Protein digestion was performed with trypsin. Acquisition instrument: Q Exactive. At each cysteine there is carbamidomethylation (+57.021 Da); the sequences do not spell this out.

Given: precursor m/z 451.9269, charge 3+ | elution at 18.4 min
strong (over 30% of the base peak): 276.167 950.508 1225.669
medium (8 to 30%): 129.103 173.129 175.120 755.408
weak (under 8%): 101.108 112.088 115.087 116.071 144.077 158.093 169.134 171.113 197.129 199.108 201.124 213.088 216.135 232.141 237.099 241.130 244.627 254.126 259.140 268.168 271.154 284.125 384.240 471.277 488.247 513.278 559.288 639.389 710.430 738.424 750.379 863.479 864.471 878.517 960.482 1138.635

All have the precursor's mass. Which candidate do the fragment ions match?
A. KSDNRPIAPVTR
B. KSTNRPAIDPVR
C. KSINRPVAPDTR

C.

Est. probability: 99%
Annotated peaks:
* 101.108 = a1
* 112.088 = Imm-R-NH3
* 158.093 = y1-NH3
* 169.134 = int PV-CO
* 171.113 = int VA
* 173.129 = int SI-CO
* 175.120 = y1
* 197.129 = int PV
* 199.108 = b2-NH3
* 201.124 = int SI
* 213.088 = int PD
* 216.135 = b2
* 244.627 = y4^2
* 259.140 = y2-NH3
* 268.168 = int PVA
* 271.154 = int NR
* 276.167 = y2
* 284.125 = int APD
* 384.240 = int INR
* 488.247 = y4
* 513.278 = y9^2
* 559.288 = y5
* 755.408 = y7
* 1138.635 = y10
* 1225.669 = y11